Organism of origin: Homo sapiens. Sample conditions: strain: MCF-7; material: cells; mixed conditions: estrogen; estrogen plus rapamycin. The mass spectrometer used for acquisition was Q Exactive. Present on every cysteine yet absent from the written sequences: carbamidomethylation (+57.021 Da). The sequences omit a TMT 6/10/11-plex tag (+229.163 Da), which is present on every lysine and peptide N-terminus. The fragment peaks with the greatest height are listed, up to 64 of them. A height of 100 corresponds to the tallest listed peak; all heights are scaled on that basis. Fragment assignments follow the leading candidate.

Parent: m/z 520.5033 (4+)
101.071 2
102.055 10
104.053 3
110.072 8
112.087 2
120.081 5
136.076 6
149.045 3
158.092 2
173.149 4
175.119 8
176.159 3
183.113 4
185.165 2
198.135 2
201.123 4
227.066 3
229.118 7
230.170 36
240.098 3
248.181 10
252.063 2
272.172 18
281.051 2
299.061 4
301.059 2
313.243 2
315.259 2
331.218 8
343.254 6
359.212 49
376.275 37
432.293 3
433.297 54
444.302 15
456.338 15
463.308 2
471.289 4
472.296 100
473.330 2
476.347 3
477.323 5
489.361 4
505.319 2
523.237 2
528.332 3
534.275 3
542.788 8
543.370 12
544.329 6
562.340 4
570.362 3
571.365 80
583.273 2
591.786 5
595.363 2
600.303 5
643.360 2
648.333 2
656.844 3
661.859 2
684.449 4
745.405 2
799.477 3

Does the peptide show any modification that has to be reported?
Yes. What should be reported: phosphorylation on S7 and phosphorylation on S9.

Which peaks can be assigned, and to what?
E immonium: 102.055
R-17 immonium: 112.087
internal LD-28: 201.123
internal LD: 229.118
cleaved tag: 230.170
a1: 331.218
b1: 359.212
y1: 376.275
y2: 433.297
a2: 444.302
b2: 472.296
a3: 543.370
y3-18: 544.329
y3: 562.340
b3: 571.365
b4: 684.449
y5-98: 745.405
b5: 799.477

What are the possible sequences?
1) ELVLDNS[Phospho]RS[Phospho]NEGK | confident

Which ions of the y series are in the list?
y1, y2 and y3.

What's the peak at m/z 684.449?
m/z 684.449 is identified as b4, representing the first 4 residues (ELVL), charge 1+.

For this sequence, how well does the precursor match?
m/z (calc) = 520.5036; error = -0.5 ppm.